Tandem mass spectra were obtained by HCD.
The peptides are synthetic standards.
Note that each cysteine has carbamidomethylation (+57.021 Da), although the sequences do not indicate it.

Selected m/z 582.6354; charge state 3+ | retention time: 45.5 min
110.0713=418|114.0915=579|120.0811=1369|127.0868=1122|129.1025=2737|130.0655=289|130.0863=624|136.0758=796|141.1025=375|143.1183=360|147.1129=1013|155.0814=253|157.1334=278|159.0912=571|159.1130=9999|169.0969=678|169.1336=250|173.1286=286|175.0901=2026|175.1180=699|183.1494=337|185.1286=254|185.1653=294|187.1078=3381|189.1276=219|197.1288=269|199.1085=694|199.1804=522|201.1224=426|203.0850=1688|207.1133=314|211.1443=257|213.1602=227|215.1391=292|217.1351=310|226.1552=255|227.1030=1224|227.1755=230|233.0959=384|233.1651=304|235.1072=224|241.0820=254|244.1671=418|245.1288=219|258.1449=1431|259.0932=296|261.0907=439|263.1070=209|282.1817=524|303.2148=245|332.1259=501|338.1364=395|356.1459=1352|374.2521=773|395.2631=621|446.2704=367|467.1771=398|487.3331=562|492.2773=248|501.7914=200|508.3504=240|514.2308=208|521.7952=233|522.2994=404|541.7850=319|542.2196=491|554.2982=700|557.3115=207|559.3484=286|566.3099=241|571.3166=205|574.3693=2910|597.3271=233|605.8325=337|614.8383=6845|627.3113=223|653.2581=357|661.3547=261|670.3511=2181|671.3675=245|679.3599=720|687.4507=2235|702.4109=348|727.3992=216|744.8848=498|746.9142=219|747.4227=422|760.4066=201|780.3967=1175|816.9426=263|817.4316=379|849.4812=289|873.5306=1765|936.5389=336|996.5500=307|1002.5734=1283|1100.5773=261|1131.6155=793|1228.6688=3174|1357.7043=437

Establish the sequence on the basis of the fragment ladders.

A precursor at m/z 582.6354 with charge 3+ means a neutral mass of 1744.884 Da.

y series read C-terminus first; origin at water plus a proton (19.018):
y1 147.1129: +128.0951 = K
y2 303.2148: +156.1019 = R
y3 374.2521: +71.0373 = A
y4 487.3331: +113.0810 = L/I
y5 574.3693: +87.0362 = S
y6 687.4507: +113.0814 = L/I
y7 873.5306: +186.0799 = W
y8 1002.5734: +129.0428 = E
y9 1131.6155: +129.0421 = E
y10 1228.6688: +97.0533 = P
y11 1357.7043: +129.0355 = E
The whole peptide (MH+) lies 388.19 above the last y ion, matching a gap (residues unknown)

b series read N-terminus first; origin at a proton (1.007):
b2 187.1078: +186.1005 = maybe S + V; order not shown
b3 258.1449: +71.0371 = A

b 258.1449 plus y 1357.7043 differs from the neutral mass plus two protons by 131.05 = M

Partial sequence: [gap 186.1005]AMEPEEWLSLARK. Read L as L or I.

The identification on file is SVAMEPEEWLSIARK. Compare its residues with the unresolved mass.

186.1005 Da is SV, whose residues add up to 186.100.
Total: 1744.882 Da calculated, 1744.884 Da from the precursor.

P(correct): 99%
Explained peaks:
  129.1025 y1-H2O
  130.0863 y1-NH3
  147.1129 y1
  157.1334 internal IA-CO
  159.0912 Imm-W
  159.1130 a2
  169.0969 b2-H2O
  173.1286 internal LS-CO
  175.0901 internal AM-CO
  185.1286 internal IA
  187.1078 b2
  199.1085 internal EP-CO
  201.1224 internal LS
  203.0850 internal AM
  227.1030 internal EP
  233.0959 internal ME-CO
  241.0820 internal EE-H2O
  258.1449 b3
  259.0932 internal EE
  261.0907 internal ME
  303.2148 y2
  332.1259 internal AME
  338.1364 internal EPE-H2O
  356.1459 internal EPE
  374.2521 y3
  487.3331 y4
  501.7914 y8++
  557.3115 y9-H2O++
  566.3099 y9++
  574.3693 y5
  605.8325 y10-H2O++
  614.8383 y10++
  670.3511 y11-H2O++
  679.3599 y11++
  687.4507 y6
  744.8848 y12++
  780.3967 y13++
  873.5306 y7
  1002.5734 y8
  1131.6155 y9
  1228.6688 y10
  1357.7043 y11